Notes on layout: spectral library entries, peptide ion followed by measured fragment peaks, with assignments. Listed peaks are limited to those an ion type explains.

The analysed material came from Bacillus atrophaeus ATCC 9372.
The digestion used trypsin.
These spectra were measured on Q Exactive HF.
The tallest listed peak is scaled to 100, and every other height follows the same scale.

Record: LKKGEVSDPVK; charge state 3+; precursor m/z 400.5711
- 84.081:62 "immonium K-NH3"
- 86.097:81 "immonium L/I"
- 129.102:100 "y1-H2O"
- 130.086:47 "y1-NH3"
- 147.113:62 "y1"
- 169.133:23 "PV-CO internal"
- 197.129:16 "PV internal"
- 246.181:14 "y2"
- 343.232:81 "y3"
- 429.237:26 "b8^2"
- 543.809:16 "y10^2"
- 545.295:20 "y5"
Match confidence: confident